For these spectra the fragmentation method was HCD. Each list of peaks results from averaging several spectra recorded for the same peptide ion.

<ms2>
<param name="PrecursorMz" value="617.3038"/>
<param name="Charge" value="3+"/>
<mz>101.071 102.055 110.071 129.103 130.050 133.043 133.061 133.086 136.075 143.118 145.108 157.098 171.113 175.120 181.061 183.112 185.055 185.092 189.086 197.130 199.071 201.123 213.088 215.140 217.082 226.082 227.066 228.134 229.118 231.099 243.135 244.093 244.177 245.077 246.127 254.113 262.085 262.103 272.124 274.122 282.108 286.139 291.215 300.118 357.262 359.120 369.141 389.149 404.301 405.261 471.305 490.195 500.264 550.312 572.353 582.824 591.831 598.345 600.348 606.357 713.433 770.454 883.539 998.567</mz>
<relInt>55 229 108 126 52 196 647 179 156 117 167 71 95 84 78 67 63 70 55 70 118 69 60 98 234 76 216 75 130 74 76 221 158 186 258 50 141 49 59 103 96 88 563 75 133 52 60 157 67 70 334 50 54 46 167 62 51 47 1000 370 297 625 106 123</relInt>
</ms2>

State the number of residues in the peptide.
15 amino acid residues.

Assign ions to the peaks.
600.35 [b4], 133.06 [y1], 770.45 [b6], 471.31 [b3], 713.43 [b5], 246.13 [int(C(+57.02)I-28)], 217.08 [int(DT)], 102.06 [imm. E], 244.09 [y2-18], 133.04 [imm. C(cam)], 245.08 [y2-17], 572.35 [a4], 145.11 [whole tag], 244.18 [b1], 389.15 [int(C(+57.02)ID)], 262.09 [int(TC(+57.02))], 357.26 [b2], 229.12 [int(LD)], 998.57 [b8], 199.07 [int(DT-18)], 143.12 [int(LG-28)], 883.54 [b7], 274.12 [int(C(+57.02)I)], 215.14 [int(EL-28)], 171.11 [int(LG)], 286.14 [int(GLD)], 243.14 [int(EL)], 228.13 [int(LN)], 201.12 [int(LD-28)], 189.09 [int(DT-28)], 359.12 [y3-18], 490.20 [int(TC(+57.02)ID)], 262.10 [y2]

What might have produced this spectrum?
(+144.10)-VLNELGLDTTC(+57.02)IDEN, very strong

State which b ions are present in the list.
b1, b2, b3, b4, b5, b6, b7 and b8.

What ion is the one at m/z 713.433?
m/z 713.433 corresponds to b5, i.e. the first 5 residues (VLNEL), charge 1+.